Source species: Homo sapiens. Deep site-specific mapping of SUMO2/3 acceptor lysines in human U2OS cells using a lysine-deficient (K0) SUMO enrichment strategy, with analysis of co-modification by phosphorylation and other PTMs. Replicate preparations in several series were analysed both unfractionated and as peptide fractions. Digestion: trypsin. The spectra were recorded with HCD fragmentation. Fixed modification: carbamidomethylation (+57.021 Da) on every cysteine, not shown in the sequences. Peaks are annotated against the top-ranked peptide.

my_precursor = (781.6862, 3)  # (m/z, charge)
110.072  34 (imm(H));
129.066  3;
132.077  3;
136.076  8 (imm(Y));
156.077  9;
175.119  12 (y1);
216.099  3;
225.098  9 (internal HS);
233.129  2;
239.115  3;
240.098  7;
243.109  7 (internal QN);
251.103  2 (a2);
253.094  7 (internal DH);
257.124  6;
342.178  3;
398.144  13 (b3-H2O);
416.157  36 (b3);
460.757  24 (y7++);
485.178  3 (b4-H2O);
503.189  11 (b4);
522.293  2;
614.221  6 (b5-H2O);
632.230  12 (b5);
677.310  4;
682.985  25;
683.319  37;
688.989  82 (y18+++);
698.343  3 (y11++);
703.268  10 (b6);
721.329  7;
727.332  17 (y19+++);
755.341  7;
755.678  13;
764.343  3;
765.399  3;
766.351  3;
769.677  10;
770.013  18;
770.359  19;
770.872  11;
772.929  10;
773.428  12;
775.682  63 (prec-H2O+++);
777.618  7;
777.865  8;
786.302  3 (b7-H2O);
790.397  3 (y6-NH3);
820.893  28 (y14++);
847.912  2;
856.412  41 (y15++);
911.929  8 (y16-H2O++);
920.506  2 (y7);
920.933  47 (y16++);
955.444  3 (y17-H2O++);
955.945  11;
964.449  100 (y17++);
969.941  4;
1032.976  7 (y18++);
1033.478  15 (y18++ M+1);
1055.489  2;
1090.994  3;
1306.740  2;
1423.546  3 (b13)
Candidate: YDHSEATGSSSWDIQNSFRR - 0.90
Mods: none
Elemental formula: C99H143N31O36
Mass error: +2.4 ppm
Explained intensity: 70%
Protein match: Zinc finger protein 32 (ZNF32, P17041)
Organism: Homo sapiens
Order not shown by the fragments: T7-S9, S10-D13, I14-R19